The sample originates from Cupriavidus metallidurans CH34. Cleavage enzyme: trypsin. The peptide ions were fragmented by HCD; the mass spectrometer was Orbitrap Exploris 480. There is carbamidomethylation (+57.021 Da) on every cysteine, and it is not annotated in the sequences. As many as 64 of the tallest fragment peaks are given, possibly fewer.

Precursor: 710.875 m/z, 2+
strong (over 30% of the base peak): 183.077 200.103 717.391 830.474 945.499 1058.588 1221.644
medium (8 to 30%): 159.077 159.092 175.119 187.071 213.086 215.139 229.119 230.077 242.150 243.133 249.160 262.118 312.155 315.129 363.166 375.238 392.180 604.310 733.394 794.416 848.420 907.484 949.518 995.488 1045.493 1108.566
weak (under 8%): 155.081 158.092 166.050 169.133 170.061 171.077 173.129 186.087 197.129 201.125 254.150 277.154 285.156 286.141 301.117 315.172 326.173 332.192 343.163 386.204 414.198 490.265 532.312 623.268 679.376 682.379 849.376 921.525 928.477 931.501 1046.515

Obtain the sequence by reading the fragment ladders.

The 2+ precursor at m/z 710.875 corresponds to a neutral mass of 1419.735 Da.

The y series goes from the C-terminus, and its starting value is water plus a proton (19.018):
y1 175.119: +156.101 = R
y3 375.238: +200.119 = maybe L/I + S, or T + V; order not shown
y4 490.265: +115.027 = D
y5 604.310: +114.045 = N
y6 717.391: +113.081 = L/I
y7 830.474: +113.083 = L/I
y8 945.499: +115.025 = D
y9 1058.588: +113.089 = L/I
y10 1221.644: +163.056 = Y
Last y ion to MH+: 199.10 = maybe A + Q; order not shown

b ions read from the N-terminal end; the starting point is a proton (1.007):
b2 200.103: +199.096 = maybe A + Q; order not shown
b3 363.166: +163.063 = Y
b? 931.501: +568.335 = residues not identified by this step
b? 1046.515: +115.014 = D
Remaining mass between the last b ion and MH+ - H2O: 356.22 = residues not identified by this step

So far the sequence reads <gap 199.096>YLDLLND<gap 200.119>R, with masses in place of the unread parts. I and L are not distinguished.

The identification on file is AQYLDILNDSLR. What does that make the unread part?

199.096: AQ, 199.096 by calculation
200.119: SL, 200.116 by calculation
Its calculated mass is 1419.736 Da, and the precursor gives 1419.735.

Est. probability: 99%
Identified fragments: y1-NH3 = 158.092, internal SL-CO = 173.129, y1 = 175.119, b2-NH3 = 183.077, b2 = 200.103, internal SL = 201.125, internal LD = 229.119, internal ND = 230.077, internal YL-CO = 249.160, internal YL = 277.154, internal LND = 343.163, b3 = 363.166, y3 = 375.238, internal YLD = 392.180, y4 = 490.265, y5 = 604.310, y6 = 717.391, y7 = 830.474, y8-NH3 = 928.477, b8 = 931.501, y8 = 945.499, b9 = 1046.515, y9 = 1058.588, y10 = 1221.644